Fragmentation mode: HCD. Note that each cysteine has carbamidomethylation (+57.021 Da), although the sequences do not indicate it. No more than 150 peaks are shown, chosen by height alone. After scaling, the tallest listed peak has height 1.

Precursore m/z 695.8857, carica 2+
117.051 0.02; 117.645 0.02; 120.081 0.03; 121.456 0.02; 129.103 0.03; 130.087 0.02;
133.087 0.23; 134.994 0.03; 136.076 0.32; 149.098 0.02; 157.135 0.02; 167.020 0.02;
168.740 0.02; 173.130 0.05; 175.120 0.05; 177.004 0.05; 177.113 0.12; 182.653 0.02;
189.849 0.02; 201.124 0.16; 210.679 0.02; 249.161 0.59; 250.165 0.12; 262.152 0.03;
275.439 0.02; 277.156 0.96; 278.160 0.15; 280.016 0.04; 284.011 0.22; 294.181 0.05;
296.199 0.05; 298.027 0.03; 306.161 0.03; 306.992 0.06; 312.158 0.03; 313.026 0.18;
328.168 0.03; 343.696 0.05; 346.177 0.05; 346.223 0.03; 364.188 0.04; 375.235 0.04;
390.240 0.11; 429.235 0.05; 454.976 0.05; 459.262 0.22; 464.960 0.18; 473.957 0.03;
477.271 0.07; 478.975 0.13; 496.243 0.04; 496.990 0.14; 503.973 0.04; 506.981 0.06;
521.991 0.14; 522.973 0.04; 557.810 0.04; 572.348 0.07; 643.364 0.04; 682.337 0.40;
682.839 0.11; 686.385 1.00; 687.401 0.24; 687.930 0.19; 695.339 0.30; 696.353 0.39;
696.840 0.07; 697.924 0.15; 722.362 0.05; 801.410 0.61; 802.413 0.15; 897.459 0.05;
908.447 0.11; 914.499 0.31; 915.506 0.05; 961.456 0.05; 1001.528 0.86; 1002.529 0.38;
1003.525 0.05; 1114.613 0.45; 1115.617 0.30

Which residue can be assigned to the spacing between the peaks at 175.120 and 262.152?
The separation is 87.032, consistent with serine (S) at residue mass 87.032.

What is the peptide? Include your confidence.
YLISIDPVDLSR (secure, 99%)

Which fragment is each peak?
[(136.076, "Imm-Y"), (173.130, "int(IS-CO)"), (175.120, "y(1)+"), (201.124, "int(IS)"), (249.161, "a(2)+"), (250.165, "a(2)+ 13C"), (262.152, "y(2)+"), (277.156, "b(2)+"), (278.160, "b(2)+ 13C"), (312.158, "int(DPV)"), (343.696, "y(6)++"), (375.235, "y(3)+"), (390.240, "b(3)+"), (429.235, "int(ISID)"), (459.262, "b(4)-H2O+"), (477.271, "b(4)+"), (557.810, "y(10)++"), (572.348, "b(5)-H2O+"), (686.385, "y(6)+"), (801.410, "y(7)+"), (802.413, "y(7)+ 13C"), (914.499, "y(8)+"), (915.506, "y(8)+ 13C"), (1001.528, "y(9)+"), (1002.529, "y(9)+ 13C"), (1003.525, "y(9)+ 13C2"), (1114.613, "y(10)+"), (1115.617, "y(10)+ 13C")]

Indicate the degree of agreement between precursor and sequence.
Compared with the calculated m/z (695.8825), the error amounts to +4.6 ppm.

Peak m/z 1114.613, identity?
The identity of the m/z 1114.613 peak is y(10)+: the last 10 residues (ISIDPVDLSR), charge 1+.

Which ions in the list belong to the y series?
y1, y2, y3, y6, y7, y8, y9 and y10.